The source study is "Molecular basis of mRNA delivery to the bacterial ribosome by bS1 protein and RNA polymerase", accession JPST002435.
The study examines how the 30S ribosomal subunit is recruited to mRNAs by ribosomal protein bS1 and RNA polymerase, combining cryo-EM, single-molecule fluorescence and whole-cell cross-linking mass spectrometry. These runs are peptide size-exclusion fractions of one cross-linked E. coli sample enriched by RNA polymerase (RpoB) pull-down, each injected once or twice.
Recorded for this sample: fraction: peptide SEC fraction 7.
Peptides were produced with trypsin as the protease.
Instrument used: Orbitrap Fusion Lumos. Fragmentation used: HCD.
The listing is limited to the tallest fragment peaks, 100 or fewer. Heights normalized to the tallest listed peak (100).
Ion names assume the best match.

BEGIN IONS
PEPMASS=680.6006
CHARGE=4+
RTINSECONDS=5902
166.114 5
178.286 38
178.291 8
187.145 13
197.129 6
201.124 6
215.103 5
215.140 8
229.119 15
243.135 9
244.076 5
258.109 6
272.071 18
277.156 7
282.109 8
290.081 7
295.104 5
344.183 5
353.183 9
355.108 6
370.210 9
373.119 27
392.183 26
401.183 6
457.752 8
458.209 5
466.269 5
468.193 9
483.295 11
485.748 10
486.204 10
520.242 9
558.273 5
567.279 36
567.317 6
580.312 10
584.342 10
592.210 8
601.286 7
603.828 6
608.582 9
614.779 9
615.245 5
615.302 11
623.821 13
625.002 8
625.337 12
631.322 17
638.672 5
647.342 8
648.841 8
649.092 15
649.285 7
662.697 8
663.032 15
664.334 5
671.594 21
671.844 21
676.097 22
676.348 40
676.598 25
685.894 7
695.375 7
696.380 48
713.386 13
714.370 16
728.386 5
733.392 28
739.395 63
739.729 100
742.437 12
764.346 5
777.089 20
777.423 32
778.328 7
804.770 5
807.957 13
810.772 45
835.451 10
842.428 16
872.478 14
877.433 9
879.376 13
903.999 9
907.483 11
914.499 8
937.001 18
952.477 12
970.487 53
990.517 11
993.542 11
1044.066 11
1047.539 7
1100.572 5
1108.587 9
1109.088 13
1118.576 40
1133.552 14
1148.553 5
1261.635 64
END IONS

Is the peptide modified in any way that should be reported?
Yes. Mods: carbamidomethylation on C2.

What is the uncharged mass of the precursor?
Take the m/z, subtract 1.00728, multiply what remains by 4, and you get 2718.373 Da.

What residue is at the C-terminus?
R, that is, arginine.

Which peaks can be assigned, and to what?
mz,ion
166.11,y2^2+
272.07,b2-H2O
290.08,b2
344.18,int. TLE
373.12,b3-H2O
486.20,b4-H2O
615.25,b5-H2O
625.00,y15^3+
625.34,y15^3+ iso1
662.70,y16^3+
663.03,y16^3+ iso1
676.10,p-H2O^4+
676.35,p-NH3^4+
676.60,p-NH3^4+ iso1
685.89,y11^2+
696.38,y17^3+
739.40,y18^3+
739.73,y18^3+ iso1
742.44,y12^2+
777.09,y19^3+
777.42,y19^3+ iso1
807.96,y13^2+
810.77,y20^3+
872.48,y14^2+
937.00,y15^2+
993.54,y16^2+
1044.07,y17^2+
1108.59,y18^2+
1109.09,y18^2+ iso1

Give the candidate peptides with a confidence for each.
- EC(+57.02)TLETLEEMLEKLEVVVNERR, 99%